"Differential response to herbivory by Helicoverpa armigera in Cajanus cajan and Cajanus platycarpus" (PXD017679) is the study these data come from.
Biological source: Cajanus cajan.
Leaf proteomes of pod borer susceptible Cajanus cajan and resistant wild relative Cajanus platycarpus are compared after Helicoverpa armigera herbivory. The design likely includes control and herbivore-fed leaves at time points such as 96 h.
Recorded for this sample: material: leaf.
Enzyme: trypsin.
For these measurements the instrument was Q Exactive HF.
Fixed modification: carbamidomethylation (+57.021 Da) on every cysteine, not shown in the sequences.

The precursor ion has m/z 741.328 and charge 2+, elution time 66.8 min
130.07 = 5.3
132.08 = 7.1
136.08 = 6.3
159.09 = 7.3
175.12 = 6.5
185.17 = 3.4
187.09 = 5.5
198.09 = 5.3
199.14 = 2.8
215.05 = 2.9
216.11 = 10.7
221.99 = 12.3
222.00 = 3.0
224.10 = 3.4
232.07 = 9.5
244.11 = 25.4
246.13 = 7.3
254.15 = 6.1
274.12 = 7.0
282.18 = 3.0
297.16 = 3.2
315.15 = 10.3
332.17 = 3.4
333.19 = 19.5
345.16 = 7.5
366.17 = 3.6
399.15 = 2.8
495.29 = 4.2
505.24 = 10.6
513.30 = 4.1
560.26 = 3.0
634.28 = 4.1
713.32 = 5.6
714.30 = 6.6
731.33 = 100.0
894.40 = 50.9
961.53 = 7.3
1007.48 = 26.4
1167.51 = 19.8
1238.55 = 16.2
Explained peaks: 175.12 -> y1, 333.19 -> y3, 505.24 -> y5, 634.28 -> y6, 731.33 -> y7, 366.17 -> y7²⁺, 894.40 -> y8, 1007.48 -> y9, 1167.51 -> y10, 1238.55 -> y11, 244.11 -> b2, 315.15 -> b3, 713.32 -> y7-H2O, 714.30 -> y7-NH3, 216.11 -> a2, 232.07 -> internal AC, 246.13 -> internal CL-CO, 274.12 -> internal CL, 345.16 -> internal ACL, 399.15 -> internal PEGD, 136.08 -> Y immonium, 159.09 -> W immonium
Likeliest peptide: GWACLYPEGDASR (high, 99%)
Elemental formula: C64H92N18O21S
Bonds covered: 9 of 12
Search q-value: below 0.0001
Precursor neutral mass: 1480.641 Da
Residues whose order the peaks leave open: G1-W2, G9-D10, A11-S12